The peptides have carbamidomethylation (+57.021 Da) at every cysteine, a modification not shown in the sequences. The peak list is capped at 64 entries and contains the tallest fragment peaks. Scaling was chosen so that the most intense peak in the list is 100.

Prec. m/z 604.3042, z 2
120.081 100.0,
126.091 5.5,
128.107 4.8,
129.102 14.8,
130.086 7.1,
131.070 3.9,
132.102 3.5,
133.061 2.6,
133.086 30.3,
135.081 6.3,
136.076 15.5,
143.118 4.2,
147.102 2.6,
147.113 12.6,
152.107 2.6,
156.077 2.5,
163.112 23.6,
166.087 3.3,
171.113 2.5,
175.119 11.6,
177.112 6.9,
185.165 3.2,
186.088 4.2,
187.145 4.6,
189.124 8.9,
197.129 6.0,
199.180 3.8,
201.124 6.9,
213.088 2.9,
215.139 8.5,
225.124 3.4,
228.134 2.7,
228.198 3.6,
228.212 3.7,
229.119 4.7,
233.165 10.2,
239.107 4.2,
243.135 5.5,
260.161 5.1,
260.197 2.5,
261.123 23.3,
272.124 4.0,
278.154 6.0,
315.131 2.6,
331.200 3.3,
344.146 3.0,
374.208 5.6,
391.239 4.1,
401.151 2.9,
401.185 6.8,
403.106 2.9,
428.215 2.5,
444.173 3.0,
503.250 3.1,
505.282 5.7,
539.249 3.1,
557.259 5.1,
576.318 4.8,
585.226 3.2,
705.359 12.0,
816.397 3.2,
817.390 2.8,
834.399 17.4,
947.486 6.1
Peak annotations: {"147.113": "y1", "278.154": "y2", "505.282": "y4", "576.318": "y5", "705.359": "y6", "834.399": "y7", "947.486": "y8", "261.123": "b2", "374.208": "b3", "503.250": "b4", "129.102": "y1-H2O", "130.086": "y1-NH3", "816.397": "y7-H2O", "215.139": "LE-CO internal", "225.124": "LE-H2O internal", "228.134": "QV internal", "243.135": "LE internal", "428.215": "EAQV internal", "120.081": "immonium F"}
Candidates, best first:
* [Acetyl]-AFLEEAQVMK (confidence 85%)
* anything else (confidence 15%)
Mods: acetylation on the N-terminus | Formula: C54H86N12O17S | Theoretical neutral mass: 1206.5955 Da | Precursor error: -1.3 ppm | Matched intensity: 49% | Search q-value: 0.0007 | Source protein: Tyrosine-protein kinase Fgr (FGR, P09769) | Residues: 302-311 | Stretches of unproven order: A1-F2, Q7-V8

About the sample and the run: Species: Homo sapiens. Conditions of this sample: strain: MOLM-14; material: cells; genotype: NRAS G12C; extract: multiplexed kinase inhibitor bead enrichment. Digestion protease: trypsin. The peptide ions were fragmented by HCD; the mass spectrometer was Q Exactive HF.